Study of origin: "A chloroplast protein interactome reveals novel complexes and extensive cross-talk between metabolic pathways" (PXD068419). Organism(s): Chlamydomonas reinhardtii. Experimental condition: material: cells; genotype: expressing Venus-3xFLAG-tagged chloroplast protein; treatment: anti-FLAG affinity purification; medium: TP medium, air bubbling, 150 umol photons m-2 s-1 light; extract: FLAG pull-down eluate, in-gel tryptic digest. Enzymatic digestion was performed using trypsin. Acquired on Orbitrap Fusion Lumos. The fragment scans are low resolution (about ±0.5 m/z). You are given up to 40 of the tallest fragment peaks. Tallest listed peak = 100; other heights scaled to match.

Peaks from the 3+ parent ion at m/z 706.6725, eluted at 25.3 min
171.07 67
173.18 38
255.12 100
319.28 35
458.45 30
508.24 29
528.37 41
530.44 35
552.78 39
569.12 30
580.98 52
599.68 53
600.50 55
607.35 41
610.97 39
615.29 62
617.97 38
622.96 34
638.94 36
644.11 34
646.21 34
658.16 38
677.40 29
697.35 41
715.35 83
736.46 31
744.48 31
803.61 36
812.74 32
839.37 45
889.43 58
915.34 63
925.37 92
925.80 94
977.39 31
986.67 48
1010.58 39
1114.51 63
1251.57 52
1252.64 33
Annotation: 171.07 = b2 | 458.45 = y9(2+) | 715.35 = y7 | 736.46 = b7 | 889.43 = y16(2+) | 915.34 = y9 | 925.37 = y17(2+) | 1114.51 = y11 | 1251.57 = y12 | 1252.64 = y12 13C
Candidates, best first: {"VAVAEEHMHQAAEADSGLPR": "very high"}
Elemental formula: C88H140N28O31S
Theoretical neutral mass: 2116.9960 Da
Precursor error: -0.2 ppm
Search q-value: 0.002
Species: Chlamydomonas reinhardtii
Measured neutral mass: 2116.996 Da
Order taken from the database: V1-A2, E5-H7, Q10-A11, A12-E13, A14-R20